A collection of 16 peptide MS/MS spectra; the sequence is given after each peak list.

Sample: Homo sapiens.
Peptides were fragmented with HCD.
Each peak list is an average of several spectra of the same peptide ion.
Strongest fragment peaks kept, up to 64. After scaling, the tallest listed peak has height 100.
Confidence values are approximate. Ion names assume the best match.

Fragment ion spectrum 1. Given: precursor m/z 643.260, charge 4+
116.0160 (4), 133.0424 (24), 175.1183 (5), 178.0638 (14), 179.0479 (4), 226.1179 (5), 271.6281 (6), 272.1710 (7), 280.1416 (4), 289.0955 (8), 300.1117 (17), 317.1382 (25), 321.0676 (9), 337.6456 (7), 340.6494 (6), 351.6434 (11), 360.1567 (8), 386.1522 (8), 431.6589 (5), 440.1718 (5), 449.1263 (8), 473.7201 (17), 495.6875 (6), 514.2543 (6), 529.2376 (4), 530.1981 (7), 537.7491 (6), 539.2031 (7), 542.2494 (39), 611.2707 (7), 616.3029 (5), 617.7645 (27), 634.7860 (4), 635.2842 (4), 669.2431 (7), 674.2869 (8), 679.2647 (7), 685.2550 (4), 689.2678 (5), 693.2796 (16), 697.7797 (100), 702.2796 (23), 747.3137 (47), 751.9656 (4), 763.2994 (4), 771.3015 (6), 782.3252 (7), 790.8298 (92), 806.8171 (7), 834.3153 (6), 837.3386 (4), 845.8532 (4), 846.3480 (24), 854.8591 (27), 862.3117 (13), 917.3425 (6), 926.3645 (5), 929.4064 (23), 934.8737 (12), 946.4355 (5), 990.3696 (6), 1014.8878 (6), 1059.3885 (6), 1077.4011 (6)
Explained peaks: 133.0424 = a1; 175.1183 = y1; 226.1179 = PQ internal; 271.6281 = b4^2; 272.1710 = y2; 289.0955 = QC[Carbamidomethyl] internal; 300.1117 = b2-NH3; 317.1382 = b2; 321.0676 = C[Carbamidomethyl]C[Carbamidomethyl] internal; 351.6434 = b5^2; 386.1522 = PQC[Carbamidomethyl] internal; 431.6589 = b6^2; 449.1263 = QC[Carbamidomethyl]C[Carbamidomethyl] internal; 473.7201 = y7^2; 495.6875 = b7^2; 514.2543 = a4; 529.2376 = y8-NH3^2; 530.1981 = b8-H2O^2; 537.7491 = y8^2; 539.2031 = b8^2; 542.2494 = b4; 617.7645 = y9^2; 674.2869 = a5; 685.2550 = b5-NH3; 689.2678 = y10-NH3^2; 697.7797 = y10^2; 702.2796 = b5; 747.3137 = y11^2; 751.9656 = y17^3; 790.8298 = y12^2; 834.3153 = a6; 845.8532 = y13-H2O^2; 846.3480 = y13-NH3^2; 854.8591 = y13^2; 862.3117 = b6; 926.3645 = y14-NH3^2; 929.4064 = y7-NH3; 934.8737 = y14^2; 946.4355 = y7; 990.3696 = b7; 1014.8878 = y15^2; 1059.3885 = b8-H2O; 1077.4011 = b8
Candidate peptides: {"C[Carbamidomethyl]RPQC[Carbamidomethyl]C[Carbamidomethyl]QSVC[Carbamidomethyl]C[Carbamidomethyl]QPTC[Carbamidomethyl]C[Carbamidomethyl]RPR": 0.99}
Modified residues: carbamidomethylation on C1, carbamidomethylation on C5, carbamidomethylation on C6, carbamidomethylation on C10, carbamidomethylation on C11, carbamidomethylation on C15 and carbamidomethylation on C16
From protein: Keratin-associated protein 4-11 (KRTAP4-11, Q9BYQ6)

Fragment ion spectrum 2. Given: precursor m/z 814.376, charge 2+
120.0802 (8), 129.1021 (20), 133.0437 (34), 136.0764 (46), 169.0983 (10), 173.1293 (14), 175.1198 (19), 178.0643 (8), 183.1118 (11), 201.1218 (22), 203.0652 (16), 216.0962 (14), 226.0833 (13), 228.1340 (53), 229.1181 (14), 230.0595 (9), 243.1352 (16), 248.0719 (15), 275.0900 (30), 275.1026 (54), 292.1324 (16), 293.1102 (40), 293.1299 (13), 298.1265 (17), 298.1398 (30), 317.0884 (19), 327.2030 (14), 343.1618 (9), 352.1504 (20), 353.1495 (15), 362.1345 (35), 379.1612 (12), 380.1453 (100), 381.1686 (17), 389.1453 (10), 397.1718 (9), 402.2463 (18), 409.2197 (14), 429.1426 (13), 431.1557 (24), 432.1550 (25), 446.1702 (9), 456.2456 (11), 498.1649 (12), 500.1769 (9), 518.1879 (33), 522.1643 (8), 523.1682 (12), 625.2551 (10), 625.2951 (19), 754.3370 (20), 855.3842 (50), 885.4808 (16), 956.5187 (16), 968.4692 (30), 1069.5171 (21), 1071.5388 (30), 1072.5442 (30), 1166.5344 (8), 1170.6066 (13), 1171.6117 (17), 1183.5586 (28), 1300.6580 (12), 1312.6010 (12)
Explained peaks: 136.0764 = imm. Y; 203.0652 = b2; 298.1398 = b3-H2O; 409.2197 = y3; 625.2951 = y5; 754.3370 = y6; 855.3842 = y7; 968.4692 = y8; 1069.5171 = y9; 1166.5344 = y10-NH3; 1183.5586 = y10; 1312.6010 = y11
Candidate peptides: {"DSLENTLTESEARY": 0.99}
Modified residues: none

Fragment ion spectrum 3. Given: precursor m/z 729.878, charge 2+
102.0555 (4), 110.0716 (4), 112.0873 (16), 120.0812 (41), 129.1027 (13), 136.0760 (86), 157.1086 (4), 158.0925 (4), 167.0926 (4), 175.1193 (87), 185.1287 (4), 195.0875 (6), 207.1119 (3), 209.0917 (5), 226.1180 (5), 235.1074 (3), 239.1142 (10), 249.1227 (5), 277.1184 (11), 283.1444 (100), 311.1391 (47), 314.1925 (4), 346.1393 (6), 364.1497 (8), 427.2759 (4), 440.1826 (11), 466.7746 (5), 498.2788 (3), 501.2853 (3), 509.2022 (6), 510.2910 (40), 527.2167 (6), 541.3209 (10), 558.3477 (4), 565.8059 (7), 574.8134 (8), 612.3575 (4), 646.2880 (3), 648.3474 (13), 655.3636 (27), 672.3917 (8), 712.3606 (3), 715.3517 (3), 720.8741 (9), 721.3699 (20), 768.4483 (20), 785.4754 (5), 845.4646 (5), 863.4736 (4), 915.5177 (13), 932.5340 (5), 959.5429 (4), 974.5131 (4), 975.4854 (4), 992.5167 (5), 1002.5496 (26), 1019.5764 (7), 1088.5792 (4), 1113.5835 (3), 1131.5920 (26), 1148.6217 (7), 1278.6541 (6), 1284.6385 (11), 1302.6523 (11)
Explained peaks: 102.0555 = imm. E; 112.0873 = imm. R-NH3; 120.0812 = imm. F; 136.0760 = imm. Y; 157.1086 = y1-H2O; 158.0925 = y1-NH3; 175.1193 = y1; 207.1119 = SF-CO internal; 235.1074 = SF internal; 249.1227 = FE-CO internal; 277.1184 = FE internal; 283.1444 = a2; 311.1391 = b2; 314.1925 = y2-NH3; 346.1393 = FES-H2O internal; 364.1497 = FES internal; 427.2759 = y3-NH3; 440.1826 = b3; 466.7746 = y7^2; 498.2788 = NNLR internal; 501.2853 = y8-H2O^2; 509.2022 = b4-H2O; 510.2910 = y8^2; 527.2167 = b4; 541.3209 = y4-NH3; 558.3477 = y4; 565.8059 = y9-H2O^2; 574.8134 = y9^2; 648.3474 = y10^2; 655.3636 = y5-NH3; 672.3917 = y5; 720.8741 = parent-H2O^2; 721.3699 = parent-NH3^2; 768.4483 = y6-NH3; 785.4754 = y6; 915.5177 = y7-NH3; 1002.5496 = y8-NH3; 1019.5764 = y8; 1131.5920 = y9-NH3; 1148.6217 = y9; 1278.6541 = y10-NH3; 1284.6385 = b10
Candidate peptides: {"YFESFINNLRR": 0.99}
Modified residues: none
From protein: Keratin, type II cytoskeletal 1 (KRT1, P04264)

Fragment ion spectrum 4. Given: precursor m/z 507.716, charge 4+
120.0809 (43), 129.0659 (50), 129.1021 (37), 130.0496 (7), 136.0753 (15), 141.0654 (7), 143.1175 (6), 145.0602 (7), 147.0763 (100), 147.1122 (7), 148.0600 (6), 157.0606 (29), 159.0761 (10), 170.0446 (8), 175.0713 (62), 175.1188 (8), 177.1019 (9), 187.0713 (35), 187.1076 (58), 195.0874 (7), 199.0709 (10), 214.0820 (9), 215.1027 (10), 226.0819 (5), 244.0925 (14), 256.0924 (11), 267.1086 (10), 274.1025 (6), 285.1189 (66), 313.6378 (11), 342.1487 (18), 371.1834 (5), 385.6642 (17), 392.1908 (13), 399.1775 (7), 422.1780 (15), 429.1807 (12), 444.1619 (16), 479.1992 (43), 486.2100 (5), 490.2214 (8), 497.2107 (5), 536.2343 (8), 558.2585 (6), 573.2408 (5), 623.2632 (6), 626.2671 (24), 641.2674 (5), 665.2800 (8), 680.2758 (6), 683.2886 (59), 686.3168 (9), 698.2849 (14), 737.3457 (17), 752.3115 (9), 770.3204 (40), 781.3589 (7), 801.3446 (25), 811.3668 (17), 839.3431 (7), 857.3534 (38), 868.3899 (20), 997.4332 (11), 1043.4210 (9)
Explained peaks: 120.0809 = imm. F; 130.0496 = y1-H2O; 145.0602 = SG internal; 147.0763 = a2; 148.0600 = y1; 157.0606 = b2-H2O; 159.0761 = GE-CO internal; 175.0713 = b2; 187.0713 = GE internal; 195.0874 = HG internal; 244.0925 = b3-H2O; 256.0924 = GES-H2O internal; 267.1086 = y2-H2O; 274.1025 = GES internal; 285.1189 = y2; 313.6378 = y5^2; 342.1487 = y6^2; 385.6642 = y7^2; 399.1775 = GFGH internal; 422.1780 = y3; 429.1807 = y8^2; 479.1992 = y4; 626.2671 = y5; 665.2800 = y6-H2O; 683.2886 = y6; 752.3115 = y7-H2O; 770.3204 = y7; 839.3431 = y8-H2O; 857.3534 = y8; 1043.4210 = y10
Candidate peptides: {"SSSSGQHGSGLGESSGFGHHE": 0.99}
Modified residues: none
From protein: Hornerin (HRNR, Q86YZ3)

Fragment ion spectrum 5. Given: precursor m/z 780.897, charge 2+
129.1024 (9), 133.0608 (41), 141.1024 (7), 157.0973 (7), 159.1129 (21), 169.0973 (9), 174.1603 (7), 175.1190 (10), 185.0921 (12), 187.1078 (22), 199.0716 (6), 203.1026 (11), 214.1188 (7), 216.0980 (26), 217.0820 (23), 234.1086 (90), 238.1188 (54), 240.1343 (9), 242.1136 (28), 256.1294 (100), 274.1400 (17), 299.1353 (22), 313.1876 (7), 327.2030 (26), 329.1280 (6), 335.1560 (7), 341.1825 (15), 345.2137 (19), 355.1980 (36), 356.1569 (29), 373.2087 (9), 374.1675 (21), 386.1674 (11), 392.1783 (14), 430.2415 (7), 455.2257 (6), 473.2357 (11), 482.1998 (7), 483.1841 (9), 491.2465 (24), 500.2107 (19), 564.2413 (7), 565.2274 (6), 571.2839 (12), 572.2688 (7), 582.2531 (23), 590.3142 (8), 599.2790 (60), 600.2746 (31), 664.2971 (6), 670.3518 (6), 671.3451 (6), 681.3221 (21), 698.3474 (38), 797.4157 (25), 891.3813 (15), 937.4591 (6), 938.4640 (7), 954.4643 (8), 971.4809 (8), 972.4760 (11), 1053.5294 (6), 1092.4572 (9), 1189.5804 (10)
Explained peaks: 129.1024 = VG-CO internal; 133.0608 = y1; 157.0973 = VG internal; 159.1129 = a2; 169.0973 = b2-H2O; 185.0921 = PS internal; 187.1078 = b2; 203.1026 = TT internal; 214.1188 = NV internal; 216.0980 = y2-H2O; 217.0820 = y2-NH3; 234.1086 = y2; 256.1294 = b3-H2O; 274.1400 = b3; 299.1353 = PSN internal; 313.1876 = NVV internal; 335.1560 = y3; 345.2137 = a4; 355.1980 = b4-H2O; 373.2087 = b4; 374.1675 = y4-H2O; 386.1674 = PSNS internal; 392.1783 = y4; 473.2357 = y5-H2O; 491.2465 = y5; 500.2107 = PSNSN internal; 590.3142 = y6; 599.2790 = PSNSNV internal; 600.2746 = PSNSNV internal isotope; 971.4809 = b10; 1053.5294 = b11-NH3
Candidate peptides: {"VSSVPSNSNVVVGTTN": 0.99}
Modified residues: none
From protein: Keratin, type II cuticular Hb6 (KRT86, O43790)

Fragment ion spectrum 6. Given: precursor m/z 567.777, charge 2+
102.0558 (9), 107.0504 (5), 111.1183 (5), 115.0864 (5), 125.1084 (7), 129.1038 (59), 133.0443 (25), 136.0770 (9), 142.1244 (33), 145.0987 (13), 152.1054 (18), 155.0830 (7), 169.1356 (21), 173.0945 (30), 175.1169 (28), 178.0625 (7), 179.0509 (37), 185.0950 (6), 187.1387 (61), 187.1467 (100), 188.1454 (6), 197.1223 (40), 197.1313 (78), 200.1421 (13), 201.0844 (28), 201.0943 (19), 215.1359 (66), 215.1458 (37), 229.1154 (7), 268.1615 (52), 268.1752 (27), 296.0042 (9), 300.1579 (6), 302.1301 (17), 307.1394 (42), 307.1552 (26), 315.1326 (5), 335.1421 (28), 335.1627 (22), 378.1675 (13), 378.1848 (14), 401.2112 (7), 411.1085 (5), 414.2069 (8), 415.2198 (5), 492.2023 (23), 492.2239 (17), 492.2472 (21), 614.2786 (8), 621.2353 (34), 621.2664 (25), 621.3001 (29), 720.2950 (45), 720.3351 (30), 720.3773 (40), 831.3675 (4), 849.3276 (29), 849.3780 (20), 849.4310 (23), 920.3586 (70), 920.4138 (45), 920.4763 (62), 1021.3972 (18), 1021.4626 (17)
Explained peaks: 102.0558 = imm. E; 133.0443 = imm. C(cam); 179.0509 = y1; 187.1467 = a2; 197.1313 = b2-H2O; 300.1579 = AEV internal; 302.1301 = y5-H2O^2; 315.1326 = ENA internal; 378.1848 = y3; 415.2198 = b4; 492.2239 = y4; 621.2664 = y5; 720.3351 = y6; 831.3675 = y7-H2O; 849.3780 = y7; 920.4138 = y8; 1021.4626 = y9
Candidate peptides: {"LTAEVENAKC[Carbamidomethyl]": 0.99}
Modified residues: carbamidomethylation on C10

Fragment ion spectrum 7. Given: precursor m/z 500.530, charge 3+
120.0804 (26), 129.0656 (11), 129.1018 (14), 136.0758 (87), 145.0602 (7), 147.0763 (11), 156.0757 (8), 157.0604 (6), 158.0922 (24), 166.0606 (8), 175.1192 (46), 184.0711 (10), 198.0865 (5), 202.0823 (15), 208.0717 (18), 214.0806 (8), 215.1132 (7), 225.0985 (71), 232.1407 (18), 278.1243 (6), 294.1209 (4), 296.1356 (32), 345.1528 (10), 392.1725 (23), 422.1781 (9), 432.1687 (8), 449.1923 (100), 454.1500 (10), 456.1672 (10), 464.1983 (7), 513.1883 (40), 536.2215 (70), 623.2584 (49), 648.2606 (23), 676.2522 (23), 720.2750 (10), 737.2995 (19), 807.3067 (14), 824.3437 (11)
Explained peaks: 136.0758 = imm. Y; 145.0602 = SG internal; 158.0922 = y1-NH3; 175.1192 = y1; 184.0711 = SN-H2O internal; 202.0823 = SN internal; 215.1132 = y2-NH3; 225.0985 = b2; 232.1407 = y2; 278.1243 = b3-H2O; 296.1356 = b3; 392.1725 = y3; 432.1687 = y4-NH3; 449.1923 = y4; 456.1672 = b4; 513.1883 = b5; 536.2215 = y5; 623.2584 = y6; 648.2606 = a6; 676.2522 = b6; 720.2750 = y7-NH3; 737.2995 = y7; 807.3067 = y8-NH3
Candidate peptides: {"SHAC[Carbamidomethyl]GYSNSSGC[Carbamidomethyl]GR": 0.99}
Modified residues: carbamidomethylation on C4 and carbamidomethylation on C12
From protein: Filaggrin-2 (FLG2, Q5D862)

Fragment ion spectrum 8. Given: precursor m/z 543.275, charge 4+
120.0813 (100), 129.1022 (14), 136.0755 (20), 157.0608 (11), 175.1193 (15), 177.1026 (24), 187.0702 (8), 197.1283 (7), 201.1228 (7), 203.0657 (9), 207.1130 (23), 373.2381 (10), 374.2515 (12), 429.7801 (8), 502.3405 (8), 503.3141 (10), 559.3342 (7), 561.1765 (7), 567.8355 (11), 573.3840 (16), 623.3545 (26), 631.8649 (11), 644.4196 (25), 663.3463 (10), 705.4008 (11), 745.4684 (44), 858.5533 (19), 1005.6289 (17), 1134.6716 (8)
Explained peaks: 120.0813 = imm. F; 175.1193 = y1; 187.0702 = GE internal; 201.1228 = IS internal; 203.0657 = b2; 373.2381 = y7^2; 374.2515 = y3; 429.7801 = y8^2; 503.3141 = y9^2; 561.1765 = b6; 567.8355 = y10^2; 573.3840 = y5; 623.3545 = y11-NH3^2; 631.8649 = y11^2; 644.4196 = y6; 705.4008 = y12^2; 745.4684 = y7; 858.5533 = y8; 1005.6289 = y9; 1134.6716 = y10
Candidate peptides: {"SDGDGEISFQEFLTAAKKAR": 0.99}
Modified residues: none
From protein: Calmodulin-like protein 5 (CALML5, Q9NZT1)

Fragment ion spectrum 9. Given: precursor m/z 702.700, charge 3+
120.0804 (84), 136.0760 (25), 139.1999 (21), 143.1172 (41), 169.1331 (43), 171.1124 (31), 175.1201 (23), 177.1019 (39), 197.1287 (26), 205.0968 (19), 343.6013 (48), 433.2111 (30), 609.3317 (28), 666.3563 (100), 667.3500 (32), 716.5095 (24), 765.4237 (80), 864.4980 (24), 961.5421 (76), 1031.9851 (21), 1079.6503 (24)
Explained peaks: 120.0804 = imm. F; 136.0760 = imm. Y; 143.1172 = a2; 169.1331 = PV-CO internal; 171.1124 = b2; 175.1201 = y1; 197.1287 = PV internal; 433.2111 = PSFT internal; 609.3317 = y5; 666.3563 = y6; 667.3500 = y6 isotope; 765.4237 = y7; 864.4980 = y8; 961.5421 = y9
Candidate peptides: {"GLDPSFTPATGTPVVGGLTYR": 0.90}
Modified residues: none
From protein: Arginase-1 (ARG1, P05089)

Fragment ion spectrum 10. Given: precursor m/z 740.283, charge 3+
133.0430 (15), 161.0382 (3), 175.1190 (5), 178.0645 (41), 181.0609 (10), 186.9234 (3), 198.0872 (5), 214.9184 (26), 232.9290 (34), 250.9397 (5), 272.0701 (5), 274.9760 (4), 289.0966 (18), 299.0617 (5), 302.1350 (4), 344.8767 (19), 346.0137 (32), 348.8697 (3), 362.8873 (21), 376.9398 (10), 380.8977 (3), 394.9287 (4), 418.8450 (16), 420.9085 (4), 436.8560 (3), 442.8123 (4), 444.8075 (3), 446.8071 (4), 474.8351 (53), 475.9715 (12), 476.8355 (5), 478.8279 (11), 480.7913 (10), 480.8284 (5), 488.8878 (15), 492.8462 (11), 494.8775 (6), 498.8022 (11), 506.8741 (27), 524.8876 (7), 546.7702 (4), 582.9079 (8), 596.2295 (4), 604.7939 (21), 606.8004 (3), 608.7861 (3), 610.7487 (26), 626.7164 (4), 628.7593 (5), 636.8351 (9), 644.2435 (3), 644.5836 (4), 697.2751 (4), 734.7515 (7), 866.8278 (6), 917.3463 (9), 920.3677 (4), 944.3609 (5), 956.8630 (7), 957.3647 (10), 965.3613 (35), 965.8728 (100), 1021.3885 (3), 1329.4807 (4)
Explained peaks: 133.0430 = a1; 175.1190 = y1; 272.0701 = b2-NH3; 289.0966 = b2; 596.2295 = y4; 644.2435 = y15^3; 644.5836 = y15^3 isotope; 697.2751 = y5; 866.8278 = y13^2; 917.3463 = y14^2; 956.8630 = y15-H2O^2; 957.3647 = y15-NH3^2; 965.8728 = y15^2; 1021.3885 = y16-NH3^2; 1329.4807 = y10
Candidate peptides: {"C[Carbamidomethyl]QPTC[Carbamidomethyl]SRPSC[Carbamidomethyl]C[Carbamidomethyl]QTTC[Carbamidomethyl]C[Carbamidomethyl]R": 0.90}
Modified residues: carbamidomethylation on C1, carbamidomethylation on C5, carbamidomethylation on C10, carbamidomethylation on C11, carbamidomethylation on C15 and carbamidomethylation on C16
From protein: Keratin-associated protein 4-9 (KRTAP4-9, Q9BYQ8)

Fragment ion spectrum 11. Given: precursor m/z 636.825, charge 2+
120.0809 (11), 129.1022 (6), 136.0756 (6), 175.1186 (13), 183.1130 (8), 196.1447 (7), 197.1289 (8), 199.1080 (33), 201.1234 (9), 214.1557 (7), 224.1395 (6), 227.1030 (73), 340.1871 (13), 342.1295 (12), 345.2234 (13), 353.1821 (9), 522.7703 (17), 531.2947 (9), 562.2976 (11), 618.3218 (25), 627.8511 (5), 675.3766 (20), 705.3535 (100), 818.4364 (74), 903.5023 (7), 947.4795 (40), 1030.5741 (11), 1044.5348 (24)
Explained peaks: 175.1186 = y1; 199.1080 = PE-CO internal; 201.1234 = a2; 227.1030 = PE internal; 340.1871 = PEI internal; 342.1295 = DPE internal; 345.2234 = y3; 353.1821 = y7^2; 522.7703 = y10^2; 531.2947 = y5; 618.3218 = y6; 705.3535 = y7; 818.4364 = y8; 947.4795 = y9; 1044.5348 = y10
Candidate peptides: {"LDPEISSGEGLR": 0.99}
Modified residues: none
From protein: Desmocollin-1 (DSC1, Q08554)

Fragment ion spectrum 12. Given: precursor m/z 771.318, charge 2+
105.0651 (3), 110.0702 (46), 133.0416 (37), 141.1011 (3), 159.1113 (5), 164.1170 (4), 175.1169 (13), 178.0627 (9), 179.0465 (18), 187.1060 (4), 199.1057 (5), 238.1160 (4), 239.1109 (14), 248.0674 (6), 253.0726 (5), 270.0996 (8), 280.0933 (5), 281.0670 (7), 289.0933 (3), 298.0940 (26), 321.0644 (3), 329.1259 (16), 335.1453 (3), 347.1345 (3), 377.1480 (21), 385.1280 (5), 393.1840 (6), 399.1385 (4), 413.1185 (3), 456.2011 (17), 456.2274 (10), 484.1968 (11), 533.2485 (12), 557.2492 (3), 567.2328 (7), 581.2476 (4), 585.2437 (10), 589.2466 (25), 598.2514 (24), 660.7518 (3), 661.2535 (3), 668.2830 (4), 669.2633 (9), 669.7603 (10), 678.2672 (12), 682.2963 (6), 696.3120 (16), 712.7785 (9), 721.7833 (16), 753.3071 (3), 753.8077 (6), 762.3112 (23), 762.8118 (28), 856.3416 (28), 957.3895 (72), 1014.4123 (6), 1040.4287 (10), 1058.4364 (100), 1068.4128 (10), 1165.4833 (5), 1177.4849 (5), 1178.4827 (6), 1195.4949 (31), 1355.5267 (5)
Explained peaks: 110.0702 = imm. H; 133.0416 = imm. C(cam); 159.1113 = a2; 179.0465 = y1; 187.1060 = b2; 199.1057 = PT internal; 239.1109 = HT internal; 248.0674 = SC[Carbamidomethyl] internal; 270.0996 = C[Carbamidomethyl]H-CO internal; 280.0933 = y2; 298.0940 = C[Carbamidomethyl]H internal; 329.1259 = b3-H2O; 347.1345 = b3; 377.1480 = y3; 385.1280 = SC[Carbamidomethyl]H internal; 399.1385 = C[Carbamidomethyl]HT internal; 456.2011 = a4; 484.1968 = b4; 533.2485 = y4; 557.2492 = a5; 567.2328 = b5-H2O; 581.2476 = TC[Carbamidomethyl]YR internal; 585.2437 = b5; 589.2466 = y9-H2O^2; 598.2514 = y9^2; 668.2830 = b6-H2O; 669.2633 = y10-H2O^2; 669.7603 = y10-H2O^2 isotope; 678.2672 = y10^2; 682.2963 = b11^2; 696.3120 = y5; 712.7785 = y11-H2O^2; 721.7833 = y11^2; 762.3112 = parent-H2O^2; 762.8118 = parent-H2O^2 isotope; 856.3416 = y6; 957.3895 = y7; 1040.4287 = y8-H2O; 1058.4364 = y8; 1165.4833 = b9; 1177.4849 = y9-H2O; 1178.4827 = y9-H2O isotope; 1195.4949 = y9; 1355.5267 = y10
Candidate peptides: {"VSC[Carbamidomethyl]HTTC[Carbamidomethyl]YRPTC[Carbamidomethyl]": 0.99}
Modified residues: carbamidomethylation on C3, carbamidomethylation on C7 and carbamidomethylation on C12

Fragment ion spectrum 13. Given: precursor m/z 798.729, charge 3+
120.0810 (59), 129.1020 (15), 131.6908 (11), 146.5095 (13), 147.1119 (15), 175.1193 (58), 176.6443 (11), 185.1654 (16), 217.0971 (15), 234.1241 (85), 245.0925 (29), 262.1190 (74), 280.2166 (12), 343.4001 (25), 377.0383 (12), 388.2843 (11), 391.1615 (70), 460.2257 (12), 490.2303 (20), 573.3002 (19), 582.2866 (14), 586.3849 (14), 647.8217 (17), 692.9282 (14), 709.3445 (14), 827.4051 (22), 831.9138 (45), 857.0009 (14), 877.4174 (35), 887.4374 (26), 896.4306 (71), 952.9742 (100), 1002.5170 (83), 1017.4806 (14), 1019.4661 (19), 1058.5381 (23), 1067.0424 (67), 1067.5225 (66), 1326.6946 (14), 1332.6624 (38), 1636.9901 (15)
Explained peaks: 120.0810 = imm. F; 175.1193 = y1; 234.1241 = a2; 245.0925 = b2-NH3; 262.1190 = b2; 391.1615 = b3; 490.2303 = b4; 831.9138 = y16^2; 877.4174 = y8; 887.4374 = y17-H2O^2; 896.4306 = y17^2; 952.9742 = y18^2; 1058.5381 = y20-NH3^2; 1067.0424 = y20^2; 1332.6624 = y13
Candidate peptides: {"NFEVLESSRPGTTVGVVC[Carbamidomethyl]ATDR": 0.90}
Modified residues: carbamidomethylation on C18
From protein: Desmocollin-3 (DSC3, Q14574)

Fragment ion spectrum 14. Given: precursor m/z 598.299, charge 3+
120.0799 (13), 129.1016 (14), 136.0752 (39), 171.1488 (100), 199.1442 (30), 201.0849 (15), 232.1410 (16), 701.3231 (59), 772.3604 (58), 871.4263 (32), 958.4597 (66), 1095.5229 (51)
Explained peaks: 171.1488 = a2; 199.1442 = b2; 232.1410 = y2; 701.3231 = y6; 772.3604 = y7; 871.4263 = y8; 958.4597 = y9; 1095.5229 = y10
Candidate peptides: {"VVSPDSIHSVAPENEGR": 0.90}
Modified residues: none
From protein: Transmembrane protein 43 (TMEM43, Q9BTV4)

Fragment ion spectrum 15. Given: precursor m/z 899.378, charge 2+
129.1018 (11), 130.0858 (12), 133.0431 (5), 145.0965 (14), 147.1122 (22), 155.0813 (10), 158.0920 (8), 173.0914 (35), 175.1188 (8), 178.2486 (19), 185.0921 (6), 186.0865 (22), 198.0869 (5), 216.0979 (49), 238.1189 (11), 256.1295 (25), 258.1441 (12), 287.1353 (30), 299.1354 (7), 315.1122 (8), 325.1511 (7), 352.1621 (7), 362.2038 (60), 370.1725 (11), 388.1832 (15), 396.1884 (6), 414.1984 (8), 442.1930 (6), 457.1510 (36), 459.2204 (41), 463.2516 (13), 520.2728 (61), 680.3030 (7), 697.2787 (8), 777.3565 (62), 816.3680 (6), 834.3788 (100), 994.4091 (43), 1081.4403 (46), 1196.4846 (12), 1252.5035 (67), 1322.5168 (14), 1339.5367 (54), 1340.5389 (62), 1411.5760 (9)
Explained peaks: 129.1018 = y1-H2O; 130.0858 = y1-NH3; 133.0431 = imm. C(cam); 145.0965 = a2; 147.1122 = y1; 155.0813 = b2-H2O; 158.0920 = NA-CO internal; 173.0914 = b2; 186.0865 = NA internal; 198.0869 = TN-H2O internal; 216.0979 = TN internal; 256.1295 = b3-H2O; 258.1441 = y2-NH3; 287.1353 = TNA internal; 315.1122 = C[Carbamidomethyl]GP internal; 362.2038 = y3; 370.1725 = b4-H2O; 388.1832 = b4; 442.1930 = b5-NH3; 459.2204 = b5; 463.2516 = y4; 520.2728 = y5; 680.3030 = y6; 697.2787 = y14-NH3^2; 777.3565 = y7; 816.3680 = y8-H2O; 834.3788 = y8; 994.4091 = y9; 1081.4403 = y10; 1252.5035 = y12; 1322.5168 = y13-NH3; 1339.5367 = y13; 1340.5389 = y13 isotope
Candidate peptides: {"ATTNASGNSC[Carbamidomethyl]GPC[Carbamidomethyl]GTSQK": 0.99}
Modified residues: carbamidomethylation on C10 and carbamidomethylation on C13
From protein: Keratin, type I cuticular Ha4 (KRT34, O76011)

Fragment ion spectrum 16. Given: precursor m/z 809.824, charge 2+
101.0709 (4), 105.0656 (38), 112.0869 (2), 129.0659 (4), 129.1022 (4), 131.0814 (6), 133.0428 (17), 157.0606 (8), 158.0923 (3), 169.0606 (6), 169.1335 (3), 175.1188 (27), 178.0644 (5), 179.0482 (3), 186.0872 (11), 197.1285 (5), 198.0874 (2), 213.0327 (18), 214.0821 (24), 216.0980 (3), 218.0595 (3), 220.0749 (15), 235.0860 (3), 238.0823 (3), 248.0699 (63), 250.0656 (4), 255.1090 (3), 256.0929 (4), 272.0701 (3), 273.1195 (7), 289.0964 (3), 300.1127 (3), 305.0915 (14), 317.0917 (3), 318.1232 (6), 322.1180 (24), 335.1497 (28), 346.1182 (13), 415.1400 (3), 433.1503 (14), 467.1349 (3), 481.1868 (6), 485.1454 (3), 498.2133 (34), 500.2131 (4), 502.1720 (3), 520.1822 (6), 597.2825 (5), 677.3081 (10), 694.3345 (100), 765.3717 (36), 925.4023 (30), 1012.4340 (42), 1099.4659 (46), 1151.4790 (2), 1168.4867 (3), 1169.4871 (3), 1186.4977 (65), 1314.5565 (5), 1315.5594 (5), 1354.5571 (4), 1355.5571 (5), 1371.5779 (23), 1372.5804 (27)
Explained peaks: 101.0709 = imm. Q; 112.0869 = imm. R-NH3; 133.0428 = imm. C(cam); 158.0923 = y1-NH3; 169.1335 = PV-CO internal; 175.1188 = y1; 186.0872 = GQ internal; 197.1285 = PV internal; 198.0874 = QS-H2O internal; 216.0980 = QS internal; 218.0595 = C[Carbamidomethyl]G internal; 220.0749 = a2; 248.0699 = b2; 255.1090 = GQS-H2O internal; 273.1195 = GQS internal; 305.0915 = b3; 318.1232 = y2-NH3; 335.1497 = y2; 346.1182 = C[Carbamidomethyl]GQ internal; 415.1400 = b4-H2O; 433.1503 = b4; 481.1868 = y3-NH3; 498.2133 = y3; 502.1720 = b5-H2O; 520.1822 = b5; 597.2825 = y4; 677.3081 = y5-NH3; 694.3345 = y5; 765.3717 = y6; 925.4023 = y7; 1012.4340 = y8; 1099.4659 = y9; 1168.4867 = y10-H2O; 1169.4871 = y10-H2O isotope; 1186.4977 = y10; 1314.5565 = y11; 1315.5594 = y11 isotope; 1354.5571 = y12-NH3; 1355.5571 = y12-NH3 isotope; 1371.5779 = y12; 1372.5804 = y12 isotope
Candidate peptides: {"SC[Carbamidomethyl]GQSSSC[Carbamidomethyl]APVYC[Carbamidomethyl]R": 0.99}
Modified residues: carbamidomethylation on C2, carbamidomethylation on C8 and carbamidomethylation on C13